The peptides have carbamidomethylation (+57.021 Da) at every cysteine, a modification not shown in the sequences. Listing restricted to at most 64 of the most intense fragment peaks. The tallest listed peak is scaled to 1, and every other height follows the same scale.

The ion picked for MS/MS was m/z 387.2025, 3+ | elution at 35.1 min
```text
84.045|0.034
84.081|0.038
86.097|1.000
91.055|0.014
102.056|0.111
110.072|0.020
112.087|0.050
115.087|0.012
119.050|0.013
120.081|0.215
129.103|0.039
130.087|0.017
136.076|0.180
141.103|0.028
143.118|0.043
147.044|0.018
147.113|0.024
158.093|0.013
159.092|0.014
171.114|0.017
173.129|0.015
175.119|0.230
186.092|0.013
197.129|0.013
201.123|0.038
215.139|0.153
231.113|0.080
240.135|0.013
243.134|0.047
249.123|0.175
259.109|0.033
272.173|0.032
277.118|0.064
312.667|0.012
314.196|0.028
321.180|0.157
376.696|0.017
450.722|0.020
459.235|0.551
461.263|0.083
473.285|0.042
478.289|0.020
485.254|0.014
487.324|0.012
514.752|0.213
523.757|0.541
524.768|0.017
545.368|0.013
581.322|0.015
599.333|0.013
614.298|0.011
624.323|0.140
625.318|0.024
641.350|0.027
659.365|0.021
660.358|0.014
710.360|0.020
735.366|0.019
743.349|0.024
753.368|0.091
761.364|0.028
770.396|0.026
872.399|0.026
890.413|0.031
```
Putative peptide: IEFEYFRR
Match confidence: 99%
Also possible: n/a
Molecular formula: C55H78N14O14; Precursor error: +3.0 ppm; Order not shown by the fragments: F6-R7
Peaks accounted for: 175.12 y1 +R, 478.29 y3 +FR, 641.35 y4 +Y, 321.18 y4++, 770.40 y5 +E, 459.24 y6++ +F, 523.76 y7++ +E, 243.13 b2 +IE, 158.09 y1-NH3, 314.20 y2-NH3, 461.26 y3-NH3, 624.32 y4-NH3, 312.67 y4-NH3++, 753.37 y5-NH3, 376.70 y5-H2O++, 450.72 y6-NH3++, 514.75 y7-H2O++, 215.14 a2, 249.12 internal-EF-CO, 259.11 internal-EF-H2O, 277.12 internal-EF, 84.05 imm E-H2O, 86.10 imm L/I, 102.06 imm E, 112.09 imm R-NH3, 120.08 imm F, 136.08 imm Y

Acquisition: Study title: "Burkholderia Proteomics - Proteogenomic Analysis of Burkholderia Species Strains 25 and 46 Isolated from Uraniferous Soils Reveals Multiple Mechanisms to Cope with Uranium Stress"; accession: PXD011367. Source organism: Burkholderia sp. H5.7(2011). Recorded for this sample: strain: SRS-46; genome: SAMN08567954; material: cells; treatment: untreated (no uranium); dose: 0 µM uranium; time: 1 day; medium: 4 M medium with 0.04% yeast extract. Digestion was done with trypsin. Acquisition was done on Q Exactive.